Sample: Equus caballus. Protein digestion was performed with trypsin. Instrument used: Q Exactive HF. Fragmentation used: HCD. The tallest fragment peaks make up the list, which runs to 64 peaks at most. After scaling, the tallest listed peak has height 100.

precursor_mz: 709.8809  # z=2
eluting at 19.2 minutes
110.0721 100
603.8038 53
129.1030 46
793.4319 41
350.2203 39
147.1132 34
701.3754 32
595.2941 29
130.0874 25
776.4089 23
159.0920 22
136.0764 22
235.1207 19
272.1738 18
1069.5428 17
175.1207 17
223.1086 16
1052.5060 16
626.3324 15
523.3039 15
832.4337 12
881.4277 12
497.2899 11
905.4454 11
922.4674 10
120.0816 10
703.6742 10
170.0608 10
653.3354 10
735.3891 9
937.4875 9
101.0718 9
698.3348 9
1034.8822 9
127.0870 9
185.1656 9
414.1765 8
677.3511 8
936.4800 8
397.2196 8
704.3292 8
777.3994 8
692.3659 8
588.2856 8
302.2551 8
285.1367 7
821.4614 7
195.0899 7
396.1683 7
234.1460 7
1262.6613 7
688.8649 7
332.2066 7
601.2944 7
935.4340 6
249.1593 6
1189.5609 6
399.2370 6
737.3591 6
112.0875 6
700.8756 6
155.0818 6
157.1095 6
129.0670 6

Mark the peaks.
- immonium H, 110.0721
- immonium R-NH3, 112.0875
- immonium F, 120.0816
- y1-H2O, 157.1095
- y1, 175.1207
- a2, 185.1656
- PH internal, 235.1207
- y2, 272.1738
- HF internal, 285.1367
- b3-H2O, 332.2066
- b3, 350.2203
- HFE-H2O internal, 396.1683
- y6++, 397.2196
- HFE internal, 414.1765
- b4, 497.2899
- y9-NH3++, 595.2941
- y9++, 603.8038
- b5, 626.3324
- y10++, 653.3354
- prec-H2O++, 700.8756
- prec-NH3++, 701.3754
- y6-NH3, 776.4089
- y6, 793.4319
- y7-NH3, 905.4454
- y7, 922.4674
- y8-NH3, 1052.5060
- y8, 1069.5428
- y9-NH3, 1189.5609

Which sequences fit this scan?
LVHFEPHMRPR
Estimated probability: 0.99

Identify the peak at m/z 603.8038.
m/z 603.8038 represents y9++, namely the last 9 residues (HFEPHMRPR), charge 2+.

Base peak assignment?
The peak at m/z 110.0721 comes from immonium H, that is, the immonium ion of histidine.

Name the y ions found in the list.
y1, y2, y6, y7, y8, y9 and y10.

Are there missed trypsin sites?
The peptide contains none.